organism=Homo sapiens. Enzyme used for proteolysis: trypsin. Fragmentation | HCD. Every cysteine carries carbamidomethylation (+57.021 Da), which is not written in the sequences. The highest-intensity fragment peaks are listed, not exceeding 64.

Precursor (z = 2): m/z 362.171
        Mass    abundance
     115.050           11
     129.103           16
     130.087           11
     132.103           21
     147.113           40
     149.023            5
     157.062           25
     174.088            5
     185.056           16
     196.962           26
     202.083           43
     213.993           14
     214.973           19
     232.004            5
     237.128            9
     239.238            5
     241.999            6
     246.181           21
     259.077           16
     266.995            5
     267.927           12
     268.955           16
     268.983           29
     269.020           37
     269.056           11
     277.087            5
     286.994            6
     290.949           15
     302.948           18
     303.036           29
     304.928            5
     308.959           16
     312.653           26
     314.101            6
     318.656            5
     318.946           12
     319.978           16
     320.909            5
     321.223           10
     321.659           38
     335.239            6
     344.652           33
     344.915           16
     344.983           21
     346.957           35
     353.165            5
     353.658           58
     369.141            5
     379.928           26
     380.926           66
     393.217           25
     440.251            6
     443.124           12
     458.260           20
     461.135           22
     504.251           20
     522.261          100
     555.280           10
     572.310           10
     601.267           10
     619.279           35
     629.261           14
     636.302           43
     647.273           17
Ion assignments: y1-H2O (129.103) | y1-NH3 (130.087) | y1 (147.113) | a2 (174.088) | b2-NH3 (185.056) | b2 (202.083) | y2 (246.181) | b3-NH3 (314.101) | y5++ (318.656) | precursor-H2O++ (353.165) | precursor-NH3++ (353.658) | y3 (393.217) | y4-CH4SO (458.260) | b4-NH3 (461.135) | y4-H2O (504.251) | y4 (522.261) | y5-NH3 (619.279) | y5 (636.302)
Sequences that fit: {"SNEM(ox)VK": 0.99}
Molecular formula: C28H50N8O12S
Theoretical neutral mass: 722.3269 Da
Protein match: Cysteine dioxygenase type 1 (CDO1, Q16878)
Position in protein: 114-119
Neutral mass: 722.327 Da
Residues whose order the peaks leave open: none